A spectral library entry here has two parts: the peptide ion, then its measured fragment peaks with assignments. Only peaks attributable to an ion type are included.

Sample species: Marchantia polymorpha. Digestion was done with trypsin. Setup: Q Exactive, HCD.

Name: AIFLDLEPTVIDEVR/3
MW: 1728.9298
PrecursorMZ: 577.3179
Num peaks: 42
102.055 17 immonium E
120.081 56 immonium F
157.134 100 a(2)
171.113 11 int(PT-CO)
175.119 15 y(1)
181.097 11 int(PT-H2O)
183.114 2 int(TV-H2O)
185.129 41 b(2)
185.164 6 int(VI-CO)
199.108 11 int(PT)
201.124 21 int(TV)
213.160 3 int(VI)
215.140 3 int(LE-CO)
229.119 21 int(LD)
233.165 27 int(IF-CO)
243.133 6 int(LE)
245.077 3 int(DE)
261.160 17 int(IF)
274.188 31 y(2)
280.165 6 int(PTV-H2O)
298.178 5 int(PTV)
316.175 4 y(5) 2+
332.197 16 b(3)
342.203 5 int(LDL)
358.161 14 int(DLE)
376.187 33 int(FLD)
403.231 24 y(3)
445.280 4 b(4)
455.755 3 y(8)-H2O 2+
464.760 23 y(8) 2+
471.247 5 int(LDLE)
489.273 6 int(IFLD)
518.258 45 y(4)
560.310 12 b(5)
631.342 61 y(5)
673.390 5 b(6)
730.410 27 y(6)
802.435 7 b(7)
831.458 16 y(7)
910.501 22 y(8)-H2O
928.513 44 y(8)
1039.544 5 y(9)-H2O
Posterior probability: 0.99

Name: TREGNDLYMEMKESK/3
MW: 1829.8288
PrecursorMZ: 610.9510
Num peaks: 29
102.056 9 immonium E
104.054 31 immonium M
129.103 44 y(1)-H2O
130.087 9 y(1)-NH3
136.076 100 immonium Y
147.113 12 y(1)
201.124 8 int(DL-CO)
229.119 7 int(DL)
234.145 23 y(2)
260.143 8 int(MK)
261.092 8 int(ME)
337.149 23 b(6) 2+
345.178 8 y(3)-H2O
363.187 7 y(3)
367.182 5 y(6)-H2O 2+
393.691 7 b(7) 2+
441.707 11 y(7) 2+
491.282 10 y(4)
523.239 10 y(8) 2+
622.322 18 y(5)
673.292 90 b(6)
733.359 7 y(6)-H2O
751.368 27 y(6)
786.376 54 b(7)
799.355 8 b(13) 2+
882.404 33 y(7)
921.447 5 a(8)
949.444 30 b(8)
1045.474 20 y(8)
Posterior probability: 0.99